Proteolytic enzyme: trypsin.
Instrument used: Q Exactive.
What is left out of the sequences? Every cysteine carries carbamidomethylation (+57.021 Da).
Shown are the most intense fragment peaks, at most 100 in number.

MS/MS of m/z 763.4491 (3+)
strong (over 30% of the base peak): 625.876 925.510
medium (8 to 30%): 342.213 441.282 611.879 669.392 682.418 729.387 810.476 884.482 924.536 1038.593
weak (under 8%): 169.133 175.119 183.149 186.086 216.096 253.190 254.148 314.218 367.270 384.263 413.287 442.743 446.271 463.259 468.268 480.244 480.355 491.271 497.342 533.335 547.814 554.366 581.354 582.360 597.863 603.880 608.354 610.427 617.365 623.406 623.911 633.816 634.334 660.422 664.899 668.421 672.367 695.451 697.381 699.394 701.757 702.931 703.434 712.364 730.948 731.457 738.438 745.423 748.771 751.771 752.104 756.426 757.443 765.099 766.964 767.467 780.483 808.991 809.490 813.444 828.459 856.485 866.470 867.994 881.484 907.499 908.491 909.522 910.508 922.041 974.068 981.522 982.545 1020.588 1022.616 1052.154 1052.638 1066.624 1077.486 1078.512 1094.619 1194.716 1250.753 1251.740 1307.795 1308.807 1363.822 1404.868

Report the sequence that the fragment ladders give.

Given a precursor m/z of 763.4491 and a charge of 3+, the neutral mass equals 2287.325 Da.

The y-ion series, read from the C-terminus, with a start of 19.018 (water plus a proton):
y1 175.119: +156.101 = R
y 446.271: +271.152 = a gap (residues unknown)
y 672.367: +226.096 = a mass that would fit E + P
y 729.387: +57.020 = G
y 828.459: +99.072 = V
y 925.510: +97.051 = P
y 1038.593: +113.083 = L/I
y 1194.716: +156.123 = K(+28.03)
y 1307.795: +113.079 = L/I
y 1404.868: +97.073 = P
The last y ion falls 883.46 short of MH+, which corresponds to a gap (residues unknown)

b series, read from the N-terminus, beginning at a proton (1.007):
b2 186.086: +185.079 = a mass that would fit A + N, or G + Q
b3 342.213: +156.127 = K(+28.03)
b4 441.282: +99.069 = V
b5 554.366: +113.084 = L/I
b6 669.392: +115.026 = D
b7 756.426: +87.034 = S
b8 813.444: +57.018 = G
b9 884.482: +71.038 = A
b11 1094.619: +210.137 = a mass that would fit L/I + P
b12 1250.753: +156.134 = K(+28.03)
b13 1363.822: +113.069 = L/I

What the steps support is <185.079>K[+28.0313]VLDSGAPLK[+28.0313]LPVG<226.096><271.152>R; they leave the rest open. L stands for leucine or isoleucine, which have the same mass.

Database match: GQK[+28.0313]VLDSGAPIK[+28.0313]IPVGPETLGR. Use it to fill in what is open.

- GQ: calculated 185.080, observed 185.079
- PE: calculated 226.095, observed 226.096
- TLG: calculated 271.153, observed 271.152
Whole peptide: calculated 2287.326 Da, measured 2287.325.

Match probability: 0.90
Assigned peaks: y1 at 175.119, b2 at 186.086, internal SGA at 216.096, internal PVG at 254.148, a3 at 314.218, b3 at 342.213, internal PIK[+28.0313] at 367.270, internal QK[+28.0313]V at 384.263, a4 at 413.287, b4 at 441.282, b9(2+) at 442.743, y4 at 446.271, y9(2+) at 463.259, internal PVGPE at 480.244, internal PIK[+28.0313]I at 480.355, b10(2+) at 491.271, internal QK[+28.0313]VL at 497.342, b11(2+) at 547.814, b5 at 554.366, y11(2+) at 597.863, b12-NH3(2+) at 617.365, b12(2+) at 625.876, b6 at 669.392, y6 at 672.367, b13(2+) at 682.418, y20(3+) at 701.757, y13(2+) at 702.931, y13(2+)+i at 703.434, y7-NH3 at 712.364, y7 at 729.387, b14(2+) at 730.948, b7 at 756.426, prec-H2O(3+) at 757.443, y15(2+) at 766.964, y15(2+)+i at 767.467, b15(2+) at 780.483, b16(2+) at 808.991, b16(2+)+i at 809.490, y16(2+) at 810.476, b8 at 813.444, y8 at 828.459, a9 at 856.485, b9-H2O at 866.470, y17(2+) at 867.994, b9 at 884.482, y9-H2O at 907.499, y9-NH3 at 908.491, b18(2+) at 922.041, y18(2+) at 924.536, y9 at 925.510, y19(2+) at 974.068, y10-H2O at 1020.588, y10 at 1038.593, a11 at 1066.624, b11 at 1094.619, y11 at 1194.716, b12 at 1250.753, y12 at 1307.795, y12+i at 1308.807, b13 at 1363.822, y13 at 1404.868